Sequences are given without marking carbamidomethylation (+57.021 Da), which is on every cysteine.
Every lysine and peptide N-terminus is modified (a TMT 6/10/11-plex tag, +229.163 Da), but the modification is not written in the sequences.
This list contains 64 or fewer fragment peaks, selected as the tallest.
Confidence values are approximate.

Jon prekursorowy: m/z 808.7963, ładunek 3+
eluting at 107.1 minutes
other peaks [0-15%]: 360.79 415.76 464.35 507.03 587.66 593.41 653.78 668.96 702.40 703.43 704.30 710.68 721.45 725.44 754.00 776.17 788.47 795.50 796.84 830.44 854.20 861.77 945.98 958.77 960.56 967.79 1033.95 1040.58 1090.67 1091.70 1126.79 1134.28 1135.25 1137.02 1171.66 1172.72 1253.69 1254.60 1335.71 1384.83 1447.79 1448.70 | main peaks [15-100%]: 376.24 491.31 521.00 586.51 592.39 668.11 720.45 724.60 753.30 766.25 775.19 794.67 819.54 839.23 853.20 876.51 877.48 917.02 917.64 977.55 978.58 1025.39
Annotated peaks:
mz,ion
376.24,y1
491.31,y2
592.39,y3
720.45,y4
360.79,y4^2
819.54,y5
876.51,y6
977.55,y7
1090.67,y8
1253.69,y9
1384.83,y10
830.44,b3
415.76,b3^2
464.35,b4^2
1040.58,b5
521.00,b5^2
1171.66,b6
586.51,b6^2
668.11,b7^2
1447.79,b8
724.60,b8^2
775.19,b9^2
853.20,b11^2
917.02,b12^2
967.79,b13^2
1025.39,b14^2
702.40,y4-H2O
703.43,y4-NH3
960.56,y7-NH3
766.25,b9-H2O^2
794.67,b10-H2O^2
593.41,y3 M+1
704.30,y4-NH3 M+1
721.45,y4 M+1
877.48,y6 M+1
978.58,y7 M+1
1091.70,y8 M+1
1172.72,b6 M+1
1254.60,y9 M+1
1448.70,b8 M+1
Peptide: EKNPLMYLTGVQTDK - very strong, 99%
Mods: only the fixed ones | Chemical formula: C100[13C]12H185N22[15N]3O31S | Share of listed intensity explained: 83% | Bonds covered: 12 of 14 | From protein: Integrin alpha-2 (ITGA2, P17301) | Species: Homo sapiens

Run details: Sample source (organism): Homo sapiens. Experimental condition: fraction: 2. enzyme=trypsin. Instrument: Orbitrap Fusion Lumos, CID. Low-resolution MS/MS; allow 0.5 m/z on fragment masses.